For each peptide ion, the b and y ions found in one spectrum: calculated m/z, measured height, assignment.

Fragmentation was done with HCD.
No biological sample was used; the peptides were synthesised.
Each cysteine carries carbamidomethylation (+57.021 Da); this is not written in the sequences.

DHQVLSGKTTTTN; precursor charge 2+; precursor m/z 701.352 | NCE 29
133.061 7 y1
234.108 16 y2
253.093 100 b2
381.152 58 b3
480.220 50 b4
593.304 25 b5
643.839 10 y12++
722.368 12 y7
809.400 37 y8
865.453 10 b8
922.484 43 y9
1021.552 33 y10
1149.611 26 y11

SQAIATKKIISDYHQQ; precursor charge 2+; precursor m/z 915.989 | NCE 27
147.076 2 y1
216.098 20 b2
275.135 19 y2
287.135 49 b3
400.219 17 b4
412.194 26 y3
471.256 10 b5
572.304 8 b6
575.257 55 y4
680.865 3 y11++
690.284 8 y5
700.399 7 b7
716.383 12 y12++
772.925 13 y13++
777.316 32 y6
778.925 42 b14++
808.444 16 y14++
828.494 19 b8
842.954 100 b15++
890.400 21 y7
941.578 25 b9
1003.484 22 y8
1054.662 28 b10
1131.579 31 y9
1141.694 6 b11
1256.721 45 b12
1259.674 13 y10
1360.722 18 y11
1419.784 15 b13
1431.759 24 y12
1556.843 22 b14
1615.880 3 y14

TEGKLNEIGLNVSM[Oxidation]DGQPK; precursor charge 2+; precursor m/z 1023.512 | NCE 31
147.113 6 y1
231.098 10 b2
244.166 100 y2
416.214 19 b4
429.246 42 y4
529.298 42 b5
643.341 26 b6
691.308 6 y6
772.384 19 b7
778.340 10 y7
877.408 6 y8
885.468 29 b8
908.467 10 y17++
942.489 6 b9
1104.535 10 y10
1161.557 55 y11
1268.684 6 b12
1274.641 26 y12

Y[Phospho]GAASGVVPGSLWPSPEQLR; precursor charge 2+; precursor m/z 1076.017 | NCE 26
175.119 3 y1
372.096 4 b3
443.133 4 b4
530.165 2 b5
642.357 6 y5
683.859 7 y12++
686.255 20 b7
733.394 4 y13++
785.323 31 b8
826.442 35 y7
854.954 1 y16++
939.397 1 b10
1012.521 15 y8
1125.605 3 y9
1139.513 4 b12
1325.593 10 b13
1366.711 100 y12
1465.780 14 y13
1621.870 2 y15

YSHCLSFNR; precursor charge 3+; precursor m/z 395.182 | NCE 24
175.119 10 y1
218.619 6 y3++
251.103 2 b2
262.135 6 y4++
274.600 5 b4++
289.162 33 y2
331.142 2 b5++
374.658 8 b6++
388.162 7 b3
398.692 2 y6++
436.230 89 y3
467.222 20 y7++
510.738 100 y8++
523.262 98 y4
548.192 16 b4
636.346 17 y5
661.276 5 b5
748.308 5 b6
796.377 37 y6

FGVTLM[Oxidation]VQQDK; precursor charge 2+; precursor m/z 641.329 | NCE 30
147.113 10 y1
205.097 68 b2
262.140 19 y2
304.166 24 b3
382.684 3 y6++
390.198 20 y3
405.213 18 b4
439.226 11 y7++
489.750 15 y8++
518.257 30 y4
539.284 8 y9++
617.325 39 y5
665.333 4 b6
764.361 70 y6
877.445 62 y7
978.492 100 y8
1077.561 11 y9
1134.582 21 y10

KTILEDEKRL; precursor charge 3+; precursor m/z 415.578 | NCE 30
132.102 5 y1
208.653 9 y3++
230.150 8 b2
273.174 57 y4++
288.203 20 y2
330.687 25 y5++
343.234 11 b3
395.209 25 y6++
416.298 37 y3
451.751 99 y7++
456.318 13 b4
508.293 57 y8++
545.341 29 y4
558.817 100 y9++
585.361 8 b5
660.367 57 y5
700.388 17 b6
789.410 79 y6
902.494 95 y7